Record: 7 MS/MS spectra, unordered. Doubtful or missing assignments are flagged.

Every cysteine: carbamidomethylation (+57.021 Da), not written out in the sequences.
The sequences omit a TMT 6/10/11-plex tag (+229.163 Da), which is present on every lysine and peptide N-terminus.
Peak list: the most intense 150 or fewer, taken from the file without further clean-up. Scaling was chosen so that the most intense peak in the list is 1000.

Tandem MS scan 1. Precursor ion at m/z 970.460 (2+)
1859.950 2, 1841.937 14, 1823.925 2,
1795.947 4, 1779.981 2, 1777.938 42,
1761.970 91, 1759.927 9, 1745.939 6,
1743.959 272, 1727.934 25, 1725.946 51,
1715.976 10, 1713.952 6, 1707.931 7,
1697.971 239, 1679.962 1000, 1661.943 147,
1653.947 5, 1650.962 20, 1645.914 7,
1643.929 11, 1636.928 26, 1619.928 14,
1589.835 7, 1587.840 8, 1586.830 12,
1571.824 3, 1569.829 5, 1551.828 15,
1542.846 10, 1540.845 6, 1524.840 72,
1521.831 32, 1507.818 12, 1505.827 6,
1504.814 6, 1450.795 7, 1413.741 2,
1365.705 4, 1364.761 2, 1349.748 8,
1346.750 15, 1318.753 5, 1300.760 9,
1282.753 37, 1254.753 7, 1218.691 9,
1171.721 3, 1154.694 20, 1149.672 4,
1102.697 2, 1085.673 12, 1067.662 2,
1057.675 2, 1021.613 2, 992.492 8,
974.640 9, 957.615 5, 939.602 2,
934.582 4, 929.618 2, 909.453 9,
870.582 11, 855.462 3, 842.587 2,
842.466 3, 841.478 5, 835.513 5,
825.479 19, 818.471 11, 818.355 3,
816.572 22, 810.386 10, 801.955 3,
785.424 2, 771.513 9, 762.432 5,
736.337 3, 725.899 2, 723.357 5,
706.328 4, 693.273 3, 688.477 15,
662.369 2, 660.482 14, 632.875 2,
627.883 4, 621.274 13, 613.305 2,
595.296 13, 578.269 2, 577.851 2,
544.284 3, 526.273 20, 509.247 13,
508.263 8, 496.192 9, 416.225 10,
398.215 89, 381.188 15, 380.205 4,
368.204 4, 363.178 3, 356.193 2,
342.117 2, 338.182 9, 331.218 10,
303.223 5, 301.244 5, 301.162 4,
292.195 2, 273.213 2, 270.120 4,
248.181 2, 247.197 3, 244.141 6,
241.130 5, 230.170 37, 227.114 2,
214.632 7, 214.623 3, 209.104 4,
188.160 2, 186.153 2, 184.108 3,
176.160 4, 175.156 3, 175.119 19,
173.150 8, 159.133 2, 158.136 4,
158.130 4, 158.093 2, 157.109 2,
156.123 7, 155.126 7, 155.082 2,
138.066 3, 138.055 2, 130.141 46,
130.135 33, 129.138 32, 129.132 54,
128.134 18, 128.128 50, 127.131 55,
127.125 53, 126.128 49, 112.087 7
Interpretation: TKM[+15.9949]VS[+79.9663]QSQPGS[+79.9663]R (0.55) / TKM[+15.9949]VSQS[+79.9663]QPGS[+79.9663]R (0.35)
Identified fragments under the best match:
mz,ion
175.12,y1
342.12,y2
496.19,y4
331.22,b1
688.48,b2
835.51,b3
934.58,b4
157.11,y1-H2O
158.09,y1-NH3
244.14,y2-H3PO4
301.16,y3-H3PO4
398.22,y4-H3PO4
526.27,y5-H3PO4
613.31,y6-H3PO4
693.27,y6-H2O
771.51,b3-CH4SO
818.47,b3-NH3
870.58,b4-CH4SO
1218.69,b7-H3PO4
1346.75,b8-H3PO4
303.22,a1
660.48,a2
112.09,R-NH3 immonium
230.17,tag ion
126.13,reporter
127.13,reporter
127.13,reporter
128.13,reporter
128.13,reporter
129.13,reporter
129.14,reporter
130.14,reporter
130.14,reporter

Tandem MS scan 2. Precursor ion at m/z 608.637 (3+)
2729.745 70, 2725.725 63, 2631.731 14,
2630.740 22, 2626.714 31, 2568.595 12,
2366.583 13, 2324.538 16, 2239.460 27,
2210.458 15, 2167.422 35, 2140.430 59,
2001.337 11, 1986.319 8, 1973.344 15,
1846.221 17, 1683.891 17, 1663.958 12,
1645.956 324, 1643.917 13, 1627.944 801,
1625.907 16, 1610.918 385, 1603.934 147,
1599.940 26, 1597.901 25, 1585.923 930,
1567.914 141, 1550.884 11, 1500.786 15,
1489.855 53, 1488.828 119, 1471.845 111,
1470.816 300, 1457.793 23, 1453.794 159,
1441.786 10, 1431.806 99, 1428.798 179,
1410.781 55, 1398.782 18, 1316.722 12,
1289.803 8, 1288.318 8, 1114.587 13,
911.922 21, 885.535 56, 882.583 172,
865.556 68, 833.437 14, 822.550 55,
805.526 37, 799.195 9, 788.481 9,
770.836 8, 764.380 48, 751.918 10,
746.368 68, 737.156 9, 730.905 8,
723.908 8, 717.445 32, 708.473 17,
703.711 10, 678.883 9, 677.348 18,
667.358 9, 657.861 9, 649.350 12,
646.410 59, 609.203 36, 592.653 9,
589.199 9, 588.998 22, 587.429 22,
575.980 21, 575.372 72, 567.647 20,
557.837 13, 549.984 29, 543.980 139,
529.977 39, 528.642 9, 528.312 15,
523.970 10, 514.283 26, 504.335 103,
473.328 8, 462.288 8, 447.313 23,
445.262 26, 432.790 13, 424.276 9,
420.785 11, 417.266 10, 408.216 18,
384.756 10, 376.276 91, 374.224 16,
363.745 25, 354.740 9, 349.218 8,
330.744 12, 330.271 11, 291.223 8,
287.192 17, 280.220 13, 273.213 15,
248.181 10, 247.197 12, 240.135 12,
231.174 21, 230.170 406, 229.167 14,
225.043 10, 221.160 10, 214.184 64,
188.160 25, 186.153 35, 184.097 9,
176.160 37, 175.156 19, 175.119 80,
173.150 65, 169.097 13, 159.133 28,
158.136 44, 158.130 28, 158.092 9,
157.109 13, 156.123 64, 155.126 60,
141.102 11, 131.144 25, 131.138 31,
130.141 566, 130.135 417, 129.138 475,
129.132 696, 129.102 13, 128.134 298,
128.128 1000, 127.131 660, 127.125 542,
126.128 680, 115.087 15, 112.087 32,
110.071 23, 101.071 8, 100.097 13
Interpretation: GSAS[+79.9663]YS[+79.9663]PPRKR (0.90)
Identified fragments:
mz,ion
175.12,y1
882.58,y5
287.19,b1
374.22,b2
445.26,b3
157.11,y1-H2O
158.09,y1-NH3
384.76,y4-NH3++
865.56,y5-NH3
557.84,y7-H3PO4++
514.28,b4-H3PO4
677.35,b5-H3PO4
417.27,a3
575.98,prec-H3PO4+++
112.09,R-NH3 immonium
230.17,tag ion
126.13,reporter
127.13,reporter
127.13,reporter
128.13,reporter
128.13,reporter
129.13,reporter
129.14,reporter
130.14,reporter
130.14,reporter
131.14,reporter
131.14,reporter
231.17,tag ion isotope

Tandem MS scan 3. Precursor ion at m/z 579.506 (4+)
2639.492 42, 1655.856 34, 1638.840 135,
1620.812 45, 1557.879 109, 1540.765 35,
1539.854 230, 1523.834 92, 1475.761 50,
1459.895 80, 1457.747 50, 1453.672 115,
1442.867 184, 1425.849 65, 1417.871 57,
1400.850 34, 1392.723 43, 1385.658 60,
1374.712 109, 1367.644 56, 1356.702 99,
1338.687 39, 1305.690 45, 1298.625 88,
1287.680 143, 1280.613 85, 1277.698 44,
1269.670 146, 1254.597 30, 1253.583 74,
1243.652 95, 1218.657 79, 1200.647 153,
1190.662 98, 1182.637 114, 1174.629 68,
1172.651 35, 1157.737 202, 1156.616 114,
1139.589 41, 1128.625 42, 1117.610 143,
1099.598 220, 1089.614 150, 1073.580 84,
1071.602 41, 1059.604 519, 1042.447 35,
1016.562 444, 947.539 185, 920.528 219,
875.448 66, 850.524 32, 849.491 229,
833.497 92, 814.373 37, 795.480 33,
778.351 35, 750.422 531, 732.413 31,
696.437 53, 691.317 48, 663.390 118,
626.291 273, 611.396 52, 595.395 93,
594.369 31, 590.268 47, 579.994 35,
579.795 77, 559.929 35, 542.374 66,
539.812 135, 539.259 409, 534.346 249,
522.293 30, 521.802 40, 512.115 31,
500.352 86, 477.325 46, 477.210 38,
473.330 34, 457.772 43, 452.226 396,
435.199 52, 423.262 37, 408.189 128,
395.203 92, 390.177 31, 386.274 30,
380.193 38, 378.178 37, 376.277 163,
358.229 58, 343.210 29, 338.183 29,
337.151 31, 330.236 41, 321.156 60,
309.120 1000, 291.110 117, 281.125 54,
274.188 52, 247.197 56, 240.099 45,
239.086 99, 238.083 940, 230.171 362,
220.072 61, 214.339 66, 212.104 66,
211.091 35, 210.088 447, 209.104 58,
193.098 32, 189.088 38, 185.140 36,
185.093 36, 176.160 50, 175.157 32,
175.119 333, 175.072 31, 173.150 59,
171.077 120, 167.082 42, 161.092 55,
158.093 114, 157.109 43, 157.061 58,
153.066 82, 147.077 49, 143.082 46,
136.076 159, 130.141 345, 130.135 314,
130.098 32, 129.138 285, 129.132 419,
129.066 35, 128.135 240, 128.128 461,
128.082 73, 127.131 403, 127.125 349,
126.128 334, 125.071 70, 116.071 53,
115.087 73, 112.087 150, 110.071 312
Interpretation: QIS[+79.9663]RHNS[+79.9663]TTSSTSSGGYR (0.10) / QISRHNSTTSS[+79.9663]T[+79.9663]SSGGYR (0.10) / QISRHNSTTS[+79.9663]S[+79.9663]TSSGGYR (0.05) / QISRHNSTTS[+79.9663]ST[+79.9663]SSGGYR (0.05)
Identified fragments under the best match:
mz,ion
175.12,y1
338.18,y2
395.20,y3
452.23,y4
539.26,y5
626.29,y6
814.37,y8
358.23,b1
157.11,y1-H2O
158.09,y1-NH3
321.16,y2-NH3
378.18,y3-NH3
435.20,y4-NH3
696.44,b4-H3PO4
833.50,b5-H3PO4
947.54,b6-H3PO4
330.24,a1
110.07,H immonium
112.09,R-NH3 immonium
136.08,Y immonium
230.17,tag ion
126.13,reporter
127.13,reporter
127.13,reporter
128.13,reporter
128.14,reporter
129.13,reporter
129.14,reporter
130.14,reporter
130.14,reporter

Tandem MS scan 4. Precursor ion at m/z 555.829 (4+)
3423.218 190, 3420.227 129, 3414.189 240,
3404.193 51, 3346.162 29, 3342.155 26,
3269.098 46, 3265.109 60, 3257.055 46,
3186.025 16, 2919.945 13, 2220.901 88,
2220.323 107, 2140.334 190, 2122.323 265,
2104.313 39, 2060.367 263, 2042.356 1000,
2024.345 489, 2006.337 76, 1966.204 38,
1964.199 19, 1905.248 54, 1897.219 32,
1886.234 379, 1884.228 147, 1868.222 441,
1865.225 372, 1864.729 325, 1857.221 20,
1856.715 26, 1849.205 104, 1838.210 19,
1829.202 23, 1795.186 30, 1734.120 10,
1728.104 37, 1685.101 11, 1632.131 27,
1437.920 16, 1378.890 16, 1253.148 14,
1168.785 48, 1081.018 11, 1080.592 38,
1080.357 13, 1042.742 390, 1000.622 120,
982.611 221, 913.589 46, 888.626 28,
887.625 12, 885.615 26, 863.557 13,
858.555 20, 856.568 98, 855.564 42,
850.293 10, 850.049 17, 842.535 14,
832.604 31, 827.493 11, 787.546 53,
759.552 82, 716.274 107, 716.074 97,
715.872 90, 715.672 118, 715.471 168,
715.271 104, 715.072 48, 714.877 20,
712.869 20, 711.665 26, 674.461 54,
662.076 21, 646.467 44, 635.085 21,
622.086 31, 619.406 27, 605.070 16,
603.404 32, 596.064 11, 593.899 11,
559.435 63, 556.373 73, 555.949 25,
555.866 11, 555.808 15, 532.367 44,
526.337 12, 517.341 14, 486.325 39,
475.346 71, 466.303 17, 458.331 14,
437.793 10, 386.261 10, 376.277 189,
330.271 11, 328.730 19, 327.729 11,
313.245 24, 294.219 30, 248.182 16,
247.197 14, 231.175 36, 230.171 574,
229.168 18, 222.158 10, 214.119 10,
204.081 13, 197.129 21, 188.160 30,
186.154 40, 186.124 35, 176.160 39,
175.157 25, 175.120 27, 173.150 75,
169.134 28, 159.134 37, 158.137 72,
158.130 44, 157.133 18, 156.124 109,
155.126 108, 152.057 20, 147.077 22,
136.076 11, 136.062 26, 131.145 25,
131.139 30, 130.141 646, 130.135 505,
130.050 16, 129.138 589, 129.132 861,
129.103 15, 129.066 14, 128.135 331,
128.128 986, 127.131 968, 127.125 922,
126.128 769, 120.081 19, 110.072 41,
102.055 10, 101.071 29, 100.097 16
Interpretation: KSLS[+79.9663]GS[+79.9663]PLKVK (0.90)
Identified fragments:
mz,ion
376.28,y1
475.35,y2
832.60,y3
1042.74,y5
294.22,b1++
674.46,b2
787.55,b3
1168.79,y7-H3PO4
328.73,b2-H2O++
856.57,b4-H3PO4
913.59,b5-H3PO4
1080.59,b6-H3PO4
559.44,a1
646.47,a2
759.55,a3
230.17,tag ion
126.13,reporter
127.13,reporter
127.13,reporter
128.13,reporter
128.14,reporter
129.13,reporter
129.14,reporter
130.14,reporter
130.14,reporter
131.14,reporter
131.15,reporter
231.18,tag ion isotope

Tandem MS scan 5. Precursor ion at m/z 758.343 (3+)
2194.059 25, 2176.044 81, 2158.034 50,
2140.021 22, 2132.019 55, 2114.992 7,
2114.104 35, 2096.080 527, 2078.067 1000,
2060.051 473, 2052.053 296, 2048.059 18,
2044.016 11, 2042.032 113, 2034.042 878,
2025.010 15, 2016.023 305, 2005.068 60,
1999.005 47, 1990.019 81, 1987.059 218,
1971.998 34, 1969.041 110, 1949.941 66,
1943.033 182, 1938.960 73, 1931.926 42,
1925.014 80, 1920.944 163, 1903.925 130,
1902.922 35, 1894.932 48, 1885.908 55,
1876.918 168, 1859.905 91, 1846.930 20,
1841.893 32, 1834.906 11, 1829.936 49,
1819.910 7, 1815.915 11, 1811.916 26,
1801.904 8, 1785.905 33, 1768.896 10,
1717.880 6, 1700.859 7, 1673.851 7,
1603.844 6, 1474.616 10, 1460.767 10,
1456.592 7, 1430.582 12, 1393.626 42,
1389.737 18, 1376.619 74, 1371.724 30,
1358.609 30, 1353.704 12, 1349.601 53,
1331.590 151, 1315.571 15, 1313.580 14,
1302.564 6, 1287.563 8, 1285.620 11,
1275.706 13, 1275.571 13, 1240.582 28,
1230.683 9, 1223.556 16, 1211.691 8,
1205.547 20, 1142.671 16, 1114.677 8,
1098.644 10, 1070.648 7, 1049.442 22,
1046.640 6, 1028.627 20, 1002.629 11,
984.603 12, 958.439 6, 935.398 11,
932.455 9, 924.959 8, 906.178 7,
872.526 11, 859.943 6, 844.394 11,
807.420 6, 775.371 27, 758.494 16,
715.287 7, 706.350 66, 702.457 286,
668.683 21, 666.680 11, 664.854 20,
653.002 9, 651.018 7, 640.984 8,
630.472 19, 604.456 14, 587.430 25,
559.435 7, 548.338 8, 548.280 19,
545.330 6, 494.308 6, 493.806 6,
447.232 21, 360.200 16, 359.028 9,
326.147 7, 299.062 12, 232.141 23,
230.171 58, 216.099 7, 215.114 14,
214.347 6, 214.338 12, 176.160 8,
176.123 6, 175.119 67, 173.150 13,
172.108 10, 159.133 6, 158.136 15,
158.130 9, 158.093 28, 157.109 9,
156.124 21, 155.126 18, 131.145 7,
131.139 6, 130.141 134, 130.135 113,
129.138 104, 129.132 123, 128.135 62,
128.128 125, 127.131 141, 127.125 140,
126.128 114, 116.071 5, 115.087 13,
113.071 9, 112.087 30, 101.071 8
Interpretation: KDTS[+79.9663]RNCS[+79.9663]ASTSQGR (0.45) / KDT[+79.9663]SRNCS[+79.9663]ASTSQGR (0.30) / KDTS[+79.9663]RNCSAS[+79.9663]TSQGR (0.05)
Identified fragments under the best match:
mz,ion
175.12,y1
232.14,y2
360.20,y3
447.23,y4
548.28,y5
706.35,y7
587.43,b1
702.46,b2
157.11,y1-H2O
158.09,y1-NH3
215.11,y2-NH3
775.37,y8-H3PO4
935.40,y9-H3PO4
1049.44,y10-H3PO4
1205.55,y11-H3PO4
872.53,b4-H3PO4
1028.63,b5-H3PO4
1142.67,b6-H3PO4
559.44,a1
101.07,Q immonium
112.09,R-NH3 immonium
230.17,tag ion
126.13,reporter
127.13,reporter
127.13,reporter
128.13,reporter
128.14,reporter
129.13,reporter
129.14,reporter
130.14,reporter
130.14,reporter
131.14,reporter
131.15,reporter
176.12,y1 isotope

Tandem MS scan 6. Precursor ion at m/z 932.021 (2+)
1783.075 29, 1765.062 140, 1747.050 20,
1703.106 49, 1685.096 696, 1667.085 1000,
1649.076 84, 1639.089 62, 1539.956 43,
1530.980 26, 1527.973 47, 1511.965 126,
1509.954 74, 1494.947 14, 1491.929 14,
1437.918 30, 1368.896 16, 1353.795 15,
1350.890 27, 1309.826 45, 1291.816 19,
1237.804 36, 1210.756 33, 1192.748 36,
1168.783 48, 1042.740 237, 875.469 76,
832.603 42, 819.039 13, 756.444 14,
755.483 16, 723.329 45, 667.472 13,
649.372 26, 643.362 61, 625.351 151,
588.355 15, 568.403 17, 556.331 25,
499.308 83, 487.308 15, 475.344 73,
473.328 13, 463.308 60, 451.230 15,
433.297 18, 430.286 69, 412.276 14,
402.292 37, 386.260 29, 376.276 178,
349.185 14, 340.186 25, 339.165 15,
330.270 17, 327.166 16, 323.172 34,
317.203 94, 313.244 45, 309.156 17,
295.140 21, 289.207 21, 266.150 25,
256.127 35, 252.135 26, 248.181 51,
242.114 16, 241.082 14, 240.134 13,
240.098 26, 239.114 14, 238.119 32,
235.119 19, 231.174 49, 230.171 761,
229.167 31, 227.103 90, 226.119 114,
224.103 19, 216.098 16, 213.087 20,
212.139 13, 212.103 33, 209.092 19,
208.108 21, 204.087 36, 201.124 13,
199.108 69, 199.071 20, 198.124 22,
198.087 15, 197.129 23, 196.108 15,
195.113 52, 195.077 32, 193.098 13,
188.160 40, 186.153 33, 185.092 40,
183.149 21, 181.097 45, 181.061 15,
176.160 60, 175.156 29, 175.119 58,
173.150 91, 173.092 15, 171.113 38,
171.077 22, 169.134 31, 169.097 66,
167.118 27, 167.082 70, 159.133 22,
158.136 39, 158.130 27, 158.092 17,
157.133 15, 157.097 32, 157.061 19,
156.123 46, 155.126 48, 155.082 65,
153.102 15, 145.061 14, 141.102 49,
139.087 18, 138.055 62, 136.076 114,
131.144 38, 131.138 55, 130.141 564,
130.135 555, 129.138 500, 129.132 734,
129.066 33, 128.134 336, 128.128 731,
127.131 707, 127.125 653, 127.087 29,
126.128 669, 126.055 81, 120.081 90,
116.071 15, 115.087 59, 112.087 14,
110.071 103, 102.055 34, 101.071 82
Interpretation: SLS[+79.9663]GS[+79.9663]PLKVK (0.90)
Identified fragments:
mz,ion
376.28,y1
475.34,y2
832.60,y3
1042.74,y5
317.20,b1
430.29,b2
1168.78,y7-H3PO4
412.28,b2-H2O
499.31,b3-H3PO4
556.33,b4-H3PO4
723.33,b5-H3PO4
289.21,a1
402.29,a2
230.17,tag ion
126.13,reporter
127.13,reporter
127.13,reporter
128.13,reporter
128.13,reporter
129.13,reporter
129.14,reporter
130.14,reporter
130.14,reporter
131.14,reporter
131.14,reporter
231.17,tag ion isotope

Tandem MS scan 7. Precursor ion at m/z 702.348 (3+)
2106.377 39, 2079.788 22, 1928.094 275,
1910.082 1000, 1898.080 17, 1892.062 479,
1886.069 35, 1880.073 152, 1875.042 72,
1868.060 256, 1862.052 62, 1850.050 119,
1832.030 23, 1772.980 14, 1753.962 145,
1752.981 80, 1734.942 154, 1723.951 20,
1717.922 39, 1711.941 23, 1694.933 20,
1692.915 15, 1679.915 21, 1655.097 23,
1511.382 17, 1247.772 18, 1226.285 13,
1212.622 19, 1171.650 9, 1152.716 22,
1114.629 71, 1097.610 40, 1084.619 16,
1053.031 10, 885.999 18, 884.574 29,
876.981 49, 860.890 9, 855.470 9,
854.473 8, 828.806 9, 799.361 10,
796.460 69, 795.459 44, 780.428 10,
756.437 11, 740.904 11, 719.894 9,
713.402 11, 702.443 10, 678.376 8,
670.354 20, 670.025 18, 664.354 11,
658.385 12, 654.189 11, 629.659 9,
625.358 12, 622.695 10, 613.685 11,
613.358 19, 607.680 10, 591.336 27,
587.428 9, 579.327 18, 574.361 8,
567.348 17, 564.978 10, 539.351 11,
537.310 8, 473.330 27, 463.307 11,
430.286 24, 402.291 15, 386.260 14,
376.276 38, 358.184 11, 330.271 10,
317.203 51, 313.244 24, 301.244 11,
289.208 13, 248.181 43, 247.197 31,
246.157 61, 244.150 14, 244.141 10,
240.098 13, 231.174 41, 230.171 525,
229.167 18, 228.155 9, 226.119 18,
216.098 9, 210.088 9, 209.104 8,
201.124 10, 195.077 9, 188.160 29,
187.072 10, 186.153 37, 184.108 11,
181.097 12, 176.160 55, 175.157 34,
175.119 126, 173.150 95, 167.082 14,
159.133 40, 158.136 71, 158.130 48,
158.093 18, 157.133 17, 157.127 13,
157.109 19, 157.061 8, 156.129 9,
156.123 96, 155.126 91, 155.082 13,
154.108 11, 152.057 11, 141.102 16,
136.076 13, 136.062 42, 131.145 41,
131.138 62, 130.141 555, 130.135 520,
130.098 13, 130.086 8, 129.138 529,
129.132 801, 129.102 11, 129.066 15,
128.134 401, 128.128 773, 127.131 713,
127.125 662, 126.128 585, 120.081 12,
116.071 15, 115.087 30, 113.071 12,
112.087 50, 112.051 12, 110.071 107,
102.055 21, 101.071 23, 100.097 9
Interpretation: SLHLDKS[+79.9663]SSRGGS[+79.9663]R (0.25) / SLHLDKSSS[+79.9663]RGGS[+79.9663]R (0.25) / SLHLDKSS[+79.9663]SRGGS[+79.9663]R (0.25) / SLHLDKS[+79.9663]SS[+79.9663]RGGSR (0.05)
Identified fragments under the best match:
mz,ion
175.12,y1
317.20,b1
430.29,b2
567.35,b3
795.46,b5
1152.72,b6
157.11,y1-H2O
158.09,y1-NH3
244.14,y2-H3PO4
358.18,y4-H3PO4
289.21,a1
402.29,a2
539.35,a3
110.07,H immonium
112.09,R-NH3 immonium
230.17,tag ion
126.13,reporter
127.13,reporter
127.13,reporter
128.13,reporter
128.13,reporter
129.13,reporter
129.14,reporter
130.14,reporter
130.14,reporter
131.14,reporter
131.15,reporter
231.17,tag ion isotope

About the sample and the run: organism=Homo sapiens. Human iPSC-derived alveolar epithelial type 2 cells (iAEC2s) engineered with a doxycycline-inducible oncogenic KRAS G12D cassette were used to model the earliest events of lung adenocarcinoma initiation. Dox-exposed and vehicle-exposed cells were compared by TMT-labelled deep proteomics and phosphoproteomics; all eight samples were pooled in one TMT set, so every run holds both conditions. The digest was prepared with trypsin. Acquired on Q Exactive HF-X. Multiply charged fragments may be listed at their singly charged m/z, since the data were charge-deconvoluted.